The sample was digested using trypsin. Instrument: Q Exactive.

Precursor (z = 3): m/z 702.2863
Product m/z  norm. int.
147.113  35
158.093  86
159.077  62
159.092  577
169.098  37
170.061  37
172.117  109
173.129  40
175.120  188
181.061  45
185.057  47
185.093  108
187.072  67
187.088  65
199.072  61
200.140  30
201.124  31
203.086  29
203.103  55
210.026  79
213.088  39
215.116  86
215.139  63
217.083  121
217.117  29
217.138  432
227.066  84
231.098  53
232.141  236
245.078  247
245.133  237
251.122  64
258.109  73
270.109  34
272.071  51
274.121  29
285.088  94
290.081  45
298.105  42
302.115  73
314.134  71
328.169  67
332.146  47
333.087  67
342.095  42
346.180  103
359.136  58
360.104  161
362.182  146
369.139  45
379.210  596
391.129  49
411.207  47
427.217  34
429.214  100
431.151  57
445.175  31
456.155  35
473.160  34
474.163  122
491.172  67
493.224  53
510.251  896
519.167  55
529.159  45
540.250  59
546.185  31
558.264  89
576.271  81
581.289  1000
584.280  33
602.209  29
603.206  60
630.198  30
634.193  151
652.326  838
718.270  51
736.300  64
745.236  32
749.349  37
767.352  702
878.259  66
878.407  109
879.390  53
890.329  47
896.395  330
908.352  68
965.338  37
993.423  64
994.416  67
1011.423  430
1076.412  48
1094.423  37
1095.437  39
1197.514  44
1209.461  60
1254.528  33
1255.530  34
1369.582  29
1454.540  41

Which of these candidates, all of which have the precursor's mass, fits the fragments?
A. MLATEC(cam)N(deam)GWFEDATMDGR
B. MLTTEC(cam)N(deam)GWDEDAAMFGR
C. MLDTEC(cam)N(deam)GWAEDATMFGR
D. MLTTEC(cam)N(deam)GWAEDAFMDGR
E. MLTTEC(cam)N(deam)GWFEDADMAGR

Option B, MLTTEC(cam)N(deam)GWDEDAAMFGR. Counting the matched b and y ions gives 3 for A, 17 for B, 5 for C, 11 for D and 11 for E.

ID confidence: 0.98
Explained peaks:
y1-NH3: 158.093
internal DA-CO: 159.077
immonium W: 159.092
y1: 175.120
internal TT-H2O: 185.093
internal DA: 187.072
internal AM: 203.086
internal TT: 203.103
internal TE-H2O: 213.088
y2-NH3: 215.116
internal LT: 215.139
internal DE-CO: 217.083
a2: 217.138
internal DE-H2O: 227.066
internal TE: 231.098
y2: 232.141
internal DE: 245.078
b2: 245.133
internal DAA: 258.109
internal EC(cam)-H2O: 272.071
internal AAM: 274.121
internal EC(cam): 290.081
internal WD: 302.115
internal TTE-H2O: 314.134
b3-H2O: 328.169
internal TTE: 332.146
internal C(cam)N(deam)G: 333.087
internal DED-H2O: 342.095
b3: 346.180
internal N(deam)GW: 359.136
internal DED: 360.104
y3-NH3: 362.182
y3: 379.210
internal TEC(cam): 391.129
b4-H2O: 429.214
internal N(deam)GWD: 474.163
y4-NH3: 493.224
y4: 510.251
internal C(cam)N(deam)GW: 519.167
internal WDED: 546.185
b5-H2O: 558.264
b5: 576.271
y5: 581.289
y6: 652.326
b6: 736.300
y7-H2O: 749.349
y7: 767.352
y8: 896.395
b8: 908.352
y9: 1011.423
b9-H2O: 1076.412
b9: 1094.423
b10: 1209.461
y11: 1254.528
y11 M+1: 1255.530